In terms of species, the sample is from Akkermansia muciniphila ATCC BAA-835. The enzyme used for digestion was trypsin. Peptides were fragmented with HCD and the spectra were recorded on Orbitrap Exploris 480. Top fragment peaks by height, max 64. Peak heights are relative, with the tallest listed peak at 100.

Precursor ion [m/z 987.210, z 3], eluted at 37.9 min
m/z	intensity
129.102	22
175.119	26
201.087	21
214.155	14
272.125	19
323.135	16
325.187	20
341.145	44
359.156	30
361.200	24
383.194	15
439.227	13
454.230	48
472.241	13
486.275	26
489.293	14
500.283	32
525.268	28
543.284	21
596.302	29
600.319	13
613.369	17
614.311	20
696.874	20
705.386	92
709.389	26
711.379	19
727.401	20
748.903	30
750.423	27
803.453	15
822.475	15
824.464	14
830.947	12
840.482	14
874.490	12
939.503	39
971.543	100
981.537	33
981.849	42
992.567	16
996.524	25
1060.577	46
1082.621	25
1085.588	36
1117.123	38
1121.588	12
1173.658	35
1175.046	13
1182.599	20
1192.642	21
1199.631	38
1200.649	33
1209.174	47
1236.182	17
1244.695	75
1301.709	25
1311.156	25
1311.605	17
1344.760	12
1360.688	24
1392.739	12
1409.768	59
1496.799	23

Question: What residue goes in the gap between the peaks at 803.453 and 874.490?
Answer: The residue matching the gap of 71.037 is alanine (A), residue mass 71.037.

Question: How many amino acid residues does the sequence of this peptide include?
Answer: Its length is 28 residues.

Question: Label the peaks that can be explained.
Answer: 175.12 y1, 201.09 b2, 272.13 b3, 325.19 int(PLN), 341.15 b4-H2O, 359.16 b4, 361.20 y2, 454.23 b5-H2O, 472.24 b5, 486.28 y8 2+, 489.29 y3, 525.27 b6-H2O, 543.28 b6, 596.30 b7-H2O, 600.32 y10 2+, 614.31 b7, 696.87 y12-NH3 2+, 705.39 y12 2+, 709.39 b8-H2O, 727.40 b8, 748.90 y13 2+, 803.45 y6, 822.48 b9-H2O, 824.46 b17 2+, 840.48 b9, 874.49 y7, 939.50 y17 2+, 971.54 y8, 981.54 p-NH3 3+, 996.52 y18 2+, 1060.58 y19 2+, 1082.62 b11, 1085.59 y9, 1117.12 y20 2+, 1173.66 y21 2+, 1182.60 y10-NH3, 1199.63 y10, 1209.17 y22 2+, 1244.70 y23 2+, 1344.76 y25 2+, 1392.74 y12-NH3, 1409.77 y12, 1496.80 y13

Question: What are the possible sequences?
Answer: EAASIAALIKNPNGLSPLNNPASNLKWR (prob. 99%)

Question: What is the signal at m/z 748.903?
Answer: m/z 748.903 is labelled y13 2+, which refers to the last 13 residues (SPLNNPASNLKWR), charge 2+.

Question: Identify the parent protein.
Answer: Glycosyl transferase family 51 (Amuc_2122, B2UPQ3), residues 224 to 251.

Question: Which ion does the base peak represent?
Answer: Peak m/z 971.543 -> y8: the last 8 residues (PASNLKWR), charge 1+.

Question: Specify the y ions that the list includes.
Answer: y1, y2, y3, y6, y7, y8, y9, y10, y12, y13, y17, y18, y19, y20, y21, y22, y23 and y25.